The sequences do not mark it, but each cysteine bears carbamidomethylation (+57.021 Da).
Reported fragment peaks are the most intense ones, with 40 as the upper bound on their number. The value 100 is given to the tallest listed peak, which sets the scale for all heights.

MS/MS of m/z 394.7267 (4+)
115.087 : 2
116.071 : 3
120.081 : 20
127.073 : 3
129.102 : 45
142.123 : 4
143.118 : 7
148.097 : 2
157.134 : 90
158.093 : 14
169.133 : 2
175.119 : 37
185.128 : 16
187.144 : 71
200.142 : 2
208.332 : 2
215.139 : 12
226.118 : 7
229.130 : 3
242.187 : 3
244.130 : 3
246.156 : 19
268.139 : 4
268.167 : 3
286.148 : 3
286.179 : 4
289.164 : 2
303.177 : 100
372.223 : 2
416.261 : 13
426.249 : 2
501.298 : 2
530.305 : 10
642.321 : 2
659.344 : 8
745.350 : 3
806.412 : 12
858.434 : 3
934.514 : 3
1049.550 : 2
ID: AITLKDKFENLGAR
Confidence in the match: 99%
Could also be: n/a
Chemical formula: C70H118N20O21
Error: -0.2 ppm
Cleavages seen: 11 of 13
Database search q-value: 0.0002
Measured neutral mass: 1574.878 Da
Residues the ladder does not order: A1-I2, L4-K5
Fragment annotation: imm F (120.081), a2 (157.134), y1-NH3 (158.093), y1 (175.119), b2 (185.128), internal IT-CO (187.144), internal IT (215.139), y2-NH3 (229.130), internal LK (242.187), internal KD (244.130), y2 (246.156), b3-H2O (268.167), y3-NH3 (286.148), b3 (286.179), y3 (303.177), internal KDK (372.223), y4 (416.261), y5 (530.305), y6-NH3 (642.321), y6 (659.344), y7 (806.412), y8 (934.514), y9 (1049.550)

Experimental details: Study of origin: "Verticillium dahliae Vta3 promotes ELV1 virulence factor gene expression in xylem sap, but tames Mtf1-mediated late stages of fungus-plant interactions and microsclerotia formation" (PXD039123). The sample was prepared from Verticillium dahliae JR2. The study examines how the transcription factor Vta3 of the tomato wilt fungus Verticillium dahliae controls virulence genes and the regulator Mtf1. For proteomics, GFP-Trap pull-downs from the wild type, a free-GFP strain and a Vta3-GFP strain tested whether Mtf1 co-purifies with Vta3. Sample conditions: strain: JR2; material: mycelium; medium: potato dextrose medium; time: 5 days growth; extract: GFP-Trap pull-down eluate. For digestion, trypsin was used. Instrument: Q Exactive HF. Charge deconvolution was applied to those fragments whose charge was readable.